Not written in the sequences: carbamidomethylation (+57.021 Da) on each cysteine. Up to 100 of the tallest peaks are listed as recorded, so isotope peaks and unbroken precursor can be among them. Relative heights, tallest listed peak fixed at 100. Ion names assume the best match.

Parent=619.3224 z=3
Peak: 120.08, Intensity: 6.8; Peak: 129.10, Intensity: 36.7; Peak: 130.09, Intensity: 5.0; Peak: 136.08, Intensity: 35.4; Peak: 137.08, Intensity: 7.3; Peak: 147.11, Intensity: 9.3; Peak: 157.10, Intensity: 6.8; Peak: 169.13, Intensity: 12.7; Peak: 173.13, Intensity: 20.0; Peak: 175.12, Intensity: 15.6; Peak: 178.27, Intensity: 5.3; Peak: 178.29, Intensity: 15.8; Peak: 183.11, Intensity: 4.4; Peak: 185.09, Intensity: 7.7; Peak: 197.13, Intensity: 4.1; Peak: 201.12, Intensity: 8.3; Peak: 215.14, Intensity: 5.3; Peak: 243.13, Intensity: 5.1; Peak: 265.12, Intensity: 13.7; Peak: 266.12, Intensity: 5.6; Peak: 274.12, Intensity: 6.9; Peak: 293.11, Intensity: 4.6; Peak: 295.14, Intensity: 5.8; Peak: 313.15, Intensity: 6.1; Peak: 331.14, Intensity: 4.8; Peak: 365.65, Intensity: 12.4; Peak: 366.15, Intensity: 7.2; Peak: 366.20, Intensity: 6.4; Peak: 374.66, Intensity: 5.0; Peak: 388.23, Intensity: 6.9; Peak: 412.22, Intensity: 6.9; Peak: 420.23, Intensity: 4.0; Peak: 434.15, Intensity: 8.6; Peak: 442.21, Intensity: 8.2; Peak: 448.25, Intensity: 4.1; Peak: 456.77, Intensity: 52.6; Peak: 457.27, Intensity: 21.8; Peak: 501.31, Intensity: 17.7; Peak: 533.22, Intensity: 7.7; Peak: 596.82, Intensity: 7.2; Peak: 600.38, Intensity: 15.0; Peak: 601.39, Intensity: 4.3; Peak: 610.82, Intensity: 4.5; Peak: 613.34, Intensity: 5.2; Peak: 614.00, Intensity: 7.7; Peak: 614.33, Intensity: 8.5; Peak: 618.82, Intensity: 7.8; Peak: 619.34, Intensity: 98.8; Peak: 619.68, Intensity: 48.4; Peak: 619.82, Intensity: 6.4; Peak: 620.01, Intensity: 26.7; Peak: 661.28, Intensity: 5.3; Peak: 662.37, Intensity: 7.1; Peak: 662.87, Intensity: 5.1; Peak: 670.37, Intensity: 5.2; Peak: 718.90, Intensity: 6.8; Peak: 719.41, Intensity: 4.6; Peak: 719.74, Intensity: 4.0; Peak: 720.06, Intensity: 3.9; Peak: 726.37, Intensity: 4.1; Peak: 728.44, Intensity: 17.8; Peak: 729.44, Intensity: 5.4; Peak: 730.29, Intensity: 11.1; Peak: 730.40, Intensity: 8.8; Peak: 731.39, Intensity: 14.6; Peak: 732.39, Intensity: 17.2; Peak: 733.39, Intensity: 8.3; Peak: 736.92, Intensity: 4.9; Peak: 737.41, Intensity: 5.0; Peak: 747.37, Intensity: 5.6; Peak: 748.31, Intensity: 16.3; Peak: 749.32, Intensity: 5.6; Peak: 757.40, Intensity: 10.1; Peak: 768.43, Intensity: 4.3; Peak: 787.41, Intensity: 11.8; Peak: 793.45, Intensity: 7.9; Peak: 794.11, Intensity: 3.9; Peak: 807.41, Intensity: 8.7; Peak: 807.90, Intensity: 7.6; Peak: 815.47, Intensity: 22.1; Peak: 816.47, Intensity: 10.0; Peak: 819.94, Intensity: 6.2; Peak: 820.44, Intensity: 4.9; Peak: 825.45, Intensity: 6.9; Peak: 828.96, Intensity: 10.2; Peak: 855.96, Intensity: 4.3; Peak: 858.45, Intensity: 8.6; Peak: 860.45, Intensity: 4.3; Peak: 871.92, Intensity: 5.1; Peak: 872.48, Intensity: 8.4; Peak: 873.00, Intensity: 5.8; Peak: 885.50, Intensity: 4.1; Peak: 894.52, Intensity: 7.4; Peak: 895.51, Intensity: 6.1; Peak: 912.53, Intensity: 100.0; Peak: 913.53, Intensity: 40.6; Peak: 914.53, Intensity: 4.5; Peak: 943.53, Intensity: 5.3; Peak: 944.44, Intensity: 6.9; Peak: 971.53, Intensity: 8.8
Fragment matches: 175.12 -> y1, 388.23 -> y3, 501.31 -> y4, 600.38 -> y5, 728.44 -> y6, 815.47 -> y7, 912.53 -> y8, 456.77 -> y8^2+, 662.37 -> y12^2+, 274.12 -> b2, 434.15 -> b3, 533.22 -> b4, 661.28 -> b5, 748.31 -> b6, 944.44 -> b8, 894.52 -> y8-H2O, 895.51 -> y8-NH3, 448.25 -> y8-NH3^2+, 730.29 -> b6-H2O, 295.14 -> internal QSP-H2O, 313.15 -> internal QSP, 412.22 -> internal VQSP, 457.27 -> y8^2+ 13C, 601.39 -> y5 13C, 662.87 -> y12^2+ 13C, 729.44 -> y6 13C, 749.32 -> b6 13C, 816.47 -> y7 13C, 913.53 -> y8 13C, 914.53 -> y8 13C2
Match: LCCVQSPVPSQVINVR, 99%
Modifications: only the fixed ones
Mass error: +0.5 ppm
From protein: Piwi-like protein 2 (Piwil2, Q8CDG1)
Position in protein: 685-700
Protein's organism: Mus musculus
Neutral mass: 1854.945 Da
Residues the ladder does not order: L1-C2, P7-V8, N14-V15

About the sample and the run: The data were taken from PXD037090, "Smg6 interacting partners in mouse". Species of origin: Mus musculus. The peptides result from digestion with trypsin. Mass spectrometer LTQ Orbitrap Elite, fragmentation HCD.